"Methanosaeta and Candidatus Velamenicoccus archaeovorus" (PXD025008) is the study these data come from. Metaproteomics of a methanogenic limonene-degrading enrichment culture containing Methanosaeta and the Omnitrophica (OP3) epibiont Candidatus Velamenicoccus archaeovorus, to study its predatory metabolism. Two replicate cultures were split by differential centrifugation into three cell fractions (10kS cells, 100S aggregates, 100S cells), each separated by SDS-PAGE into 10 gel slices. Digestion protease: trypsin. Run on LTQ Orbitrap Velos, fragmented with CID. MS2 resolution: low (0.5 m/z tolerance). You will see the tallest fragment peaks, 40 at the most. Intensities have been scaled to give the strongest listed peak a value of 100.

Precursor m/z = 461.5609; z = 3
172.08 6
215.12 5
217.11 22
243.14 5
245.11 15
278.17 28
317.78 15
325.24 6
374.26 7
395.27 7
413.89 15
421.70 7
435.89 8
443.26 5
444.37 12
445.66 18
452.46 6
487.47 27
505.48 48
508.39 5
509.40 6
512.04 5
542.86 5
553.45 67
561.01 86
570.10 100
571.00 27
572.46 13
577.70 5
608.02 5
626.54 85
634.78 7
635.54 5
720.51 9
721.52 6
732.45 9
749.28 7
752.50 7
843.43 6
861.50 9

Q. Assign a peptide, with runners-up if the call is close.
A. MLEPYDLKDMK
Reliability: 99%

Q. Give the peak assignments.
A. 217.11 a2 | 245.11 b2 | 278.17 y2 | 317.78 y5++ or b5++ | 374.26 b3 | 443.26 a4 | 505.48 y8++ | 553.45 b9++ | 561.01 y9-H2O++ | 570.10 y9++ | 626.54 y10++ | 732.45 y6-NH3

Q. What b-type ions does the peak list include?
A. b2, b3 and b9.

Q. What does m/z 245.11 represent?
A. That's b2 at m/z 245.11, in other words the first 2 residues (ML), charge 1+.